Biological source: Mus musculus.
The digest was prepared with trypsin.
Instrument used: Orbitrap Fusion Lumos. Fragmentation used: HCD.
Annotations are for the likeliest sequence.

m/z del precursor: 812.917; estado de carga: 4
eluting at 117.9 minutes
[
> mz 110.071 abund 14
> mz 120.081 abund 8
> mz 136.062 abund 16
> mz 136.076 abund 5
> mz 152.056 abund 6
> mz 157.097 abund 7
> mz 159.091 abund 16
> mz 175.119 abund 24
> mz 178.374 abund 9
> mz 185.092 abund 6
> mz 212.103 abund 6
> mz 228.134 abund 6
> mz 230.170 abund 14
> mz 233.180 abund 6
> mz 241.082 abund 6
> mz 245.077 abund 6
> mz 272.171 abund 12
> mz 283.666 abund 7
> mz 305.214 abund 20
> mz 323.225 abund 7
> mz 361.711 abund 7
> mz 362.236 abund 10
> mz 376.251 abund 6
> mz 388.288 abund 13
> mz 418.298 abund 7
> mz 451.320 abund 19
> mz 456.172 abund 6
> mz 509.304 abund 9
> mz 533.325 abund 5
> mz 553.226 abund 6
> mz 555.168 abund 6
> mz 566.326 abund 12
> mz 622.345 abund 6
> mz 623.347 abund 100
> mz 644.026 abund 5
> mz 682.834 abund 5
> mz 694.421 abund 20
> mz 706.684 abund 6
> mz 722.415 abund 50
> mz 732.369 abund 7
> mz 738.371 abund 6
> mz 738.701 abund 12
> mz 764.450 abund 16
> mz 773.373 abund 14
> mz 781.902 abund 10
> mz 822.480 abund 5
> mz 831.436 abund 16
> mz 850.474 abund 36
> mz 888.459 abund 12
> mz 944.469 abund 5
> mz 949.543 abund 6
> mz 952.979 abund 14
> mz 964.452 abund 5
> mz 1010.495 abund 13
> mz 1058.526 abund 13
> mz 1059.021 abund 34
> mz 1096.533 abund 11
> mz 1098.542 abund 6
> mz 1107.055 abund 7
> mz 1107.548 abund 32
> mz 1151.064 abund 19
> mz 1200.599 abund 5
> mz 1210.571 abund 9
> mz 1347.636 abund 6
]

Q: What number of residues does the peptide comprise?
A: Peptide length = 26 residues.

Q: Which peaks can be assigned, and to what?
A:
y1 175.12
y5 773.37
y10++ 682.83
y11++ 732.37
y12++ 781.90
y13++ 831.44
y14++ 888.46
y15++ 952.98
y17++ 1058.53
y18++ 1107.06
y18+++ 738.37
b1 362.24
b2 509.30
b3 566.33
b4 623.35
b5 722.42
b6 850.47
b7 949.54
y8-NH3 1096.53
y9-NH3 1210.57
y10-NH3 1347.64
y15-NH3++ 944.47
y18-NH3++ 1098.54
a5 694.42
a6 822.48
int(GV) 157.10
int(SP) 185.09
int(PN) 212.10
int(VQ) 228.13
Imm-H 110.07
Imm-F 120.08
Imm-W 159.09
cleaved tag 305.21
y18+++ iso1 738.70

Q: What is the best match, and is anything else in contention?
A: (+304.21)-GFGGVQVSPPNENVVVHNPSRPWWER
ID confidence: 0.90